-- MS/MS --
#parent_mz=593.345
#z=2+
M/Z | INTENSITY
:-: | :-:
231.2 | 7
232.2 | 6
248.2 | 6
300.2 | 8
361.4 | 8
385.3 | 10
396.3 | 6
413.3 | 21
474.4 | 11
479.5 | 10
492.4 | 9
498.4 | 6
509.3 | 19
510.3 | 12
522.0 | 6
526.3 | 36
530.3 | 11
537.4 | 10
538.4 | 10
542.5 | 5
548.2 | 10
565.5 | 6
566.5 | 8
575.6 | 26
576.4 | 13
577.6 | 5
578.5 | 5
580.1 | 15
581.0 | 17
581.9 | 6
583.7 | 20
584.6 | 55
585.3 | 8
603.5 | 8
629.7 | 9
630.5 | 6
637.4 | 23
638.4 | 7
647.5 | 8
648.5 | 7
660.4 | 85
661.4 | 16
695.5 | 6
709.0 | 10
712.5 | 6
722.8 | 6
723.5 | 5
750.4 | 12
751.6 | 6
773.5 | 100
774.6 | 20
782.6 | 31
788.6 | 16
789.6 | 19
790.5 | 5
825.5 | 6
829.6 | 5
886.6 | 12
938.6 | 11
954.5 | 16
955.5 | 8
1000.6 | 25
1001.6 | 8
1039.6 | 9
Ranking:
1. GQNLLGEILTK, firm
Modifications: none
Chemical formula: C52H92N14O17
Bond coverage: 9 of 10
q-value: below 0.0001
Matched peaks:
231.2  y2-NH3
248.2  y2
300.2  b3
361.4  y3
385.3  a4
396.3  b4-NH3
413.3  b4
474.4  y4
498.4  a5
509.3  b5-NH3
526.3  b5
584.6  precursor-H2O++
603.5  y5
660.4  y6
661.4  y6 iso1
695.5  b7-NH3
712.5  b7
773.5  y7
774.6  y7 iso1
825.5  b8
886.6  y8
938.6  b9
1000.6  y9
1001.6  y9 iso1
1039.6  b10

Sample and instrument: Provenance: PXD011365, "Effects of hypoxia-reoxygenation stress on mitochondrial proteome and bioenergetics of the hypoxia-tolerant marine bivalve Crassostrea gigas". The material is from Magallana gigas. Protein cleavage by trypsin. Low-resolution MS/MS; allow 0.5 m/z on fragment masses.